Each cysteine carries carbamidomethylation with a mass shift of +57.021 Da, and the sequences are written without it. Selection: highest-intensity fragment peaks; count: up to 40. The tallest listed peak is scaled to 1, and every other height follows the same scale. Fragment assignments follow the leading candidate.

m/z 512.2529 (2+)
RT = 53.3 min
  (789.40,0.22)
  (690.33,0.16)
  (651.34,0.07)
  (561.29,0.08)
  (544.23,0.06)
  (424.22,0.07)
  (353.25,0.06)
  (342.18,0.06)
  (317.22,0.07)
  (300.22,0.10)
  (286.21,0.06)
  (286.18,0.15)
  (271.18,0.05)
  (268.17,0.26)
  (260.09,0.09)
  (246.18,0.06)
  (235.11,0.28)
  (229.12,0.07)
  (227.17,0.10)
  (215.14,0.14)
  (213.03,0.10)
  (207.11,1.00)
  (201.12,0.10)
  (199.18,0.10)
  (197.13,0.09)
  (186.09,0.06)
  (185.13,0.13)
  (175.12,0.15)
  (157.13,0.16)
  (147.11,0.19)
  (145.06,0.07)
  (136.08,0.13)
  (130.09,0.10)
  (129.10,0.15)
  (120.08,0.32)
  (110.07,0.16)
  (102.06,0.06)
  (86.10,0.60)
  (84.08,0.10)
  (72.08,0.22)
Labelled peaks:
- 147.11: y1
- 246.18: y2
- 317.22: y3
- 561.29: y5
- 690.33: y6
- 789.40: y7
- 235.11: b2
- 129.10: y1-H2O
- 130.09: y1-NH3
- 207.11: a2
- 201.12: internal VE-CO
- 229.12: internal VE
- 72.08: imm. V
- 84.08: imm. K-NH3
- 102.06: imm. E
- 120.08: imm. F
Proposed peptide: SFVEEDAVK (0.99)
Modifications: none; Molecular formula: C45H70N10O17; Error: -0.8 ppm; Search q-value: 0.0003; From protein: Large ribosomal subunit protein mL54 (mrpl-54, O17839); Protein's organism: Caenorhabditis elegans; Precursor neutral mass: 1022.491 Da; Order taken from the database: S1-F2, E5-D6

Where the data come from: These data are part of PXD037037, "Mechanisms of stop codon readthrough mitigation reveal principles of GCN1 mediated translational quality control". The study's record names Caenorhabditis elegans and Homo sapiens. Digestion enzyme: trypsin. Instrument used: Q Exactive HF. Fragmentation used: HCD.